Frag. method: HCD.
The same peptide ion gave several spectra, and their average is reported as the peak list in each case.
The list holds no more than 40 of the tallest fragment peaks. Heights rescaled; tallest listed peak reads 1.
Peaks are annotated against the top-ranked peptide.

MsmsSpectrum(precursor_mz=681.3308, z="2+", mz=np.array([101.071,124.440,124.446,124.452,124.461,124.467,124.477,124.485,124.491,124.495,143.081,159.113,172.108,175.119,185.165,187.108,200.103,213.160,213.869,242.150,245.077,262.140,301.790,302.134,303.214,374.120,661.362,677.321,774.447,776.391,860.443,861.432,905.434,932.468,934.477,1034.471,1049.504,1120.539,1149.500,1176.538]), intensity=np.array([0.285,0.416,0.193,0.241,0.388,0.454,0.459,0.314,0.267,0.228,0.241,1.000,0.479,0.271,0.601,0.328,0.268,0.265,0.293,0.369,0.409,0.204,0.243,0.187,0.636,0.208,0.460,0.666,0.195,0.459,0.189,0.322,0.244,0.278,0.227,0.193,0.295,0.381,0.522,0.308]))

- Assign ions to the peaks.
  175.119 is y1 +R | 677.321 is y6 | 776.391 is y7 +V | 905.434 is y8 +E | 1034.471 is y9 +E | 1149.500 is y10 +D | 213.160 is b2 +VL | 185.165 is a2 | 374.120 is internal DEE | 101.071 is imm(Q)

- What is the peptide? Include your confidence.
  VLDEEVSTDQAR, 99%